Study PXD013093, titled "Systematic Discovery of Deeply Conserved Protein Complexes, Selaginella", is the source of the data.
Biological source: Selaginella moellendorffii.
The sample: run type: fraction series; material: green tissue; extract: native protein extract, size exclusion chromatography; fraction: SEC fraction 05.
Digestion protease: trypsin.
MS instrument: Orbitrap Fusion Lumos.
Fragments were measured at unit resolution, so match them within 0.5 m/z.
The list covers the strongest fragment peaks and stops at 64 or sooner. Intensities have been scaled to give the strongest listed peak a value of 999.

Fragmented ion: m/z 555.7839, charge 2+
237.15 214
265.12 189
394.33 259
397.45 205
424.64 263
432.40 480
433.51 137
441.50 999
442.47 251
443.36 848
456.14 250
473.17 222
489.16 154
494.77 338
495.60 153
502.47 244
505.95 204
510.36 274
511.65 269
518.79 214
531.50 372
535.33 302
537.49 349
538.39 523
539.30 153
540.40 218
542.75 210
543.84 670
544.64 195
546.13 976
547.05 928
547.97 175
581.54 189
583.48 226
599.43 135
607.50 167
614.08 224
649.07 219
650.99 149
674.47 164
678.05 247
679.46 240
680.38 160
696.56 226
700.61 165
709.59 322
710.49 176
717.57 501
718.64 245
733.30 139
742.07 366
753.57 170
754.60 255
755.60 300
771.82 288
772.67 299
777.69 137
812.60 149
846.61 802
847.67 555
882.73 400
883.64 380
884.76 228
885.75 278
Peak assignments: 432.40: y4, 531.50: y5, 717.57: y6, 846.61: y7, 265.12: b2, 394.33: b3, 679.46: b5, 237.15: a2, 433.51: y4 M+1, 718.64: y6 M+1, 847.67: y7 M+1
Best candidate: TYEWVGLSR [98%]
Mods: none; Theoretical neutral mass: 1109.5506 Da; Matched intensity: 20%; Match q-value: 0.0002; Protein match: CDP-diacylglycerol--serine O-phosphatidyltransferase (SELMODRAFT_121992, D8RFU0); Residues: 39-47; Species: Selaginella moellendorffii; Measured neutral mass: 1109.553 Da; Order not shown by the fragments: T1-Y2, G6-R9